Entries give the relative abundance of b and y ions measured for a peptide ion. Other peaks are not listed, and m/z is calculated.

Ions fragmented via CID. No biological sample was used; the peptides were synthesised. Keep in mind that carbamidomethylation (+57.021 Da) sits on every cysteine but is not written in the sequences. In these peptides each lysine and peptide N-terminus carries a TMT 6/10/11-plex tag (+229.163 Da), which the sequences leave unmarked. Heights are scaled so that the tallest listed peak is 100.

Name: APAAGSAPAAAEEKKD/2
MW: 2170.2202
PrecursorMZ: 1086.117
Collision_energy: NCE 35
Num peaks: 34
469.297 6 b3
491.303 2 y2
540.334 6 b4
597.356 5 b5
684.388 15 b6
708.909 11 y9^2
744.427 4 y10^2
755.425 21 b7
787.943 2 y11^2
816.454 7 y12^2
840.970 3 b14^2
848.561 11 y3
852.478 7 b8
887.491 2 y14^2
923.515 5 b9
936.017 100 y15^2
977.603 11 y4
994.552 5 b10
1019.599 37 b15^2
1065.589 4 b11
1106.646 5 y5
1177.683 9 y6
1194.632 6 b12
1248.720 8 y7
1319.757 3 y8
1323.674 7 b13
1416.810 45 y9
1487.847 8 y10
1574.879 3 y11
1631.901 9 y12
1680.932 2 b14
1702.938 4 y13
1773.975 1 y14
1871.027 16 y15

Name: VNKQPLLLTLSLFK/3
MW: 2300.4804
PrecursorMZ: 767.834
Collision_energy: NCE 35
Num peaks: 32
329.239 2 b1
376.276 20 y1
400.773 3 b3^2
443.282 2 b2
464.803 20 b4^2
513.329 3 b5^2
523.344 79 y2
525.842 1 y7^2
569.871 31 b6^2
626.413 90 b7^2
636.428 35 y3
682.955 100 b8^2
687.452 2 y10^2
723.460 81 y4
733.479 49 b9^2
751.481 2 y11^2
790.021 39 b10^2
800.539 2 b3
833.537 64 b11^2
836.544 29 y5
890.079 17 b12^2
928.598 6 b4
930.110 1 y12^2
937.592 29 y6
963.613 19 b13^2
987.132 7 y13^2
1050.676 20 y7
1138.735 2 b6
1163.760 7 y8
1251.819 2 b7
1364.903 1 b8
1373.897 5 y10

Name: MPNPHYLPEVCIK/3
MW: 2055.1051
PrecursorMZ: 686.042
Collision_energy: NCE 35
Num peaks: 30
361.211 3 b1
374.733 1 y4^2
376.276 23 y1
403.713 40 b5^2
458.263 8 b2
485.244 100 b6^2
487.781 27 y6^2
489.360 10 y2
541.786 85 b7^2
544.323 7 y7^2
572.306 17 b3
590.313 2 b8^2
625.854 2 y8^2
649.390 16 y3
654.834 22 b9^2
669.359 5 b4
704.368 10 b10^2
742.910 3 y10^2
748.459 8 y4
784.384 7 b11^2
799.932 2 y11^2
806.418 5 b5
840.926 11 b12^2
848.458 8 y12^2
877.501 2 y5
969.481 5 b6
974.554 64 y6
1082.565 10 b7
1087.638 11 y7
1250.702 3 y8

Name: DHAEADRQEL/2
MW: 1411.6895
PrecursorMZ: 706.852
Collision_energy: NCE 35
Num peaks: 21
261.145 2 y2
345.197 39 b1
366.188 16 y6^2
430.709 4 y7^2
434.704 8 b6^2
482.256 22 b2
512.754 41 b7^2
534.757 12 y9^2
545.304 69 y4
553.293 24 b3
576.783 29 b8^2
641.305 100 b9^2
660.331 25 y5
682.336 41 b4
731.368 45 y6
753.373 8 b5
860.411 14 y7
868.400 80 b6
931.448 12 y8
1024.501 4 b7
1068.507 96 y9

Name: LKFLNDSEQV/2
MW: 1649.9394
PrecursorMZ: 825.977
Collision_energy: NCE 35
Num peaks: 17
343.254 2 b1
537.857 7 b5^2
595.371 100 b6^2
638.887 11 b7^2
691.289 1 y6
700.512 6 b2
703.408 47 b8^2
767.438 94 b9^2
804.373 2 y7
847.581 4 b3
951.442 1 y8
960.665 5 b4
1074.708 3 b5
1189.734 4 b6
1276.767 2 b7
1308.700 3 y9
1405.809 6 b8

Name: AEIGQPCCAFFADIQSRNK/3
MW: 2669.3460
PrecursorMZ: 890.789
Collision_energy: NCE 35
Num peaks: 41
301.207 6 b1
376.276 6 y1
430.250 26 b2
431.259 5 y5^2
487.801 66 y6^2
490.319 7 y2
543.334 15 b3
545.314 4 y7^2
580.833 3 y8^2
600.355 14 b4
646.420 2 y3
654.367 5 y9^2
728.414 82 b5
733.452 5 y4
763.420 4 y11^2
825.467 2 b6
843.435 9 y12^2
861.510 10 y5
923.451 5 y13^2
971.977 100 y14^2
974.594 18 y6
985.497 5 b7
1036.006 2 y15^2
1064.517 43 y16^2
1089.621 9 y7
1091.025 7 b17^2
1121.059 28 y17^2
1145.528 3 b8
1148.046 4 b18^2
1160.658 11 y8
1185.580 16 y18^2
1216.565 6 b9
1307.727 8 y9
1363.634 5 b10
1454.795 5 y10
1510.702 2 b11
1525.832 2 y11
1581.739 1 b12
1685.863 1 y12
1696.766 14 b13
1942.947 2 y14

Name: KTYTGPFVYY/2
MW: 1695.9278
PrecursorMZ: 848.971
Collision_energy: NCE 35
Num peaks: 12
345.145 1 y2
505.308 3 b5^2
553.834 3 b6^2
587.428 2 b1
627.368 49 b7^2
676.903 100 b8^2
688.476 2 b2
758.434 39 b9^2
952.587 5 b4
1009.608 4 b5
1253.729 2 b7
1352.798 3 b8